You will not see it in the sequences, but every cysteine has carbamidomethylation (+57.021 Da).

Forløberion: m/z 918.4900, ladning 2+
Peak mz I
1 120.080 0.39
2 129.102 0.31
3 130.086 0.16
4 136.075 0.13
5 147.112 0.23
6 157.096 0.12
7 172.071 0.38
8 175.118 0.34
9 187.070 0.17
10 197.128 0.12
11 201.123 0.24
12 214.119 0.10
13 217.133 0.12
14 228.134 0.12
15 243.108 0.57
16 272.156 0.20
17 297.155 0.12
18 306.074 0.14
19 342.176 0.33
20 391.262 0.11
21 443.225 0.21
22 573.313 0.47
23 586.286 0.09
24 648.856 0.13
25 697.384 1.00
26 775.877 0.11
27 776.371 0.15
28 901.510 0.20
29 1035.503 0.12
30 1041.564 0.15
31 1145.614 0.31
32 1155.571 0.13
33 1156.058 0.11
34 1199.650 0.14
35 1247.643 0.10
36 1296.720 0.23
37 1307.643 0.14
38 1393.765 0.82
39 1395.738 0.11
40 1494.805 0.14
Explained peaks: y1 at 147.112, y8 at 901.510, y11 at 1199.650, y12 at 1296.720, y12^2 at 648.856, y13 at 1393.765, y13^2 at 697.384, y14 at 1494.805, b1 at 172.071, b2 at 243.108, b3 at 342.176, b4 at 443.225, y1-18 at 129.102, y1-17 at 130.086, int(VT) at 201.123, int(IN) at 228.134
Candidate peptides:
1. (carb)-QAVTPPGLQEAINDLVK [confident, 99%]
Mods: carbamylation on the N-terminus | Mass error: -7.3 ppm | Share of listed intensity explained: 56% | Protein match: Phosphoacetylglucosamine mutase (PGM3, O95394) | Protein positions: 470-486 | Protein's organism: Homo sapiens | Measured neutral mass: 1834.965 Da | Order taken from the database: G7-Q9, E10-V16

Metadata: The sample originates from Homo sapiens. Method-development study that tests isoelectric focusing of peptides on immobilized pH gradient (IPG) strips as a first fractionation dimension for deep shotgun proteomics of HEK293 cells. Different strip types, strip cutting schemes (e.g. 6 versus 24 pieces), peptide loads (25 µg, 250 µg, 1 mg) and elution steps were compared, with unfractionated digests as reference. Experimental condition: run type: fraction series; strain: HEK293; material: cells; dose: 1 mg peptide; fraction: 01. Proteolysis was carried out with trypsin. For these spectra the fragmentation method was HCD.